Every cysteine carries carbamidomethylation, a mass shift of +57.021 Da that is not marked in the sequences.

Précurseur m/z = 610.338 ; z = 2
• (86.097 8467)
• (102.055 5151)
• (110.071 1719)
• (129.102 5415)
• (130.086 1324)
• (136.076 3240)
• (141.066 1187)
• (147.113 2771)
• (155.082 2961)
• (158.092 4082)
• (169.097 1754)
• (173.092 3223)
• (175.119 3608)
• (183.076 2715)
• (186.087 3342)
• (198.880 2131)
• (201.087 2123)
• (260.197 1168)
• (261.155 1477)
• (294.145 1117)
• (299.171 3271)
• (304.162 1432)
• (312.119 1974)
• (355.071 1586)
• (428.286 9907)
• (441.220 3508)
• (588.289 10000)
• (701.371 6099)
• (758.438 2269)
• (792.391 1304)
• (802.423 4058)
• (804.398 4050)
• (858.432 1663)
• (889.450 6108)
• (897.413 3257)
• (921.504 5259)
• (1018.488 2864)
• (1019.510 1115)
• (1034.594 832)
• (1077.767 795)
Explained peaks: 86.097 immonium L/I; 129.102 y1-H2O; 130.086 y1-NH3; 136.076 immonium Y; 147.113 y1; 158.092 a2; 169.097 int PA; 186.087 b2; 260.197 y2; 299.171 b3; 428.286 y4; 758.438 y7; 792.391 b7; 889.450 b8; 921.504 y8; 1034.594 y9
Best candidate: NALYSKDPALK (confidence 99%)
PTMs: none
Chemical formula: C55H90N14O17
Calculated mass: 1218.6608 Da
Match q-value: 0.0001
Taxon: Schistosoma mansoni
Observed mass: 1218.661 Da
Residues whose order the peaks leave open: N1-A2, S5-D7

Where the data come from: Biological source: Schistosoma mansoni. Digestion enzyme: trypsin.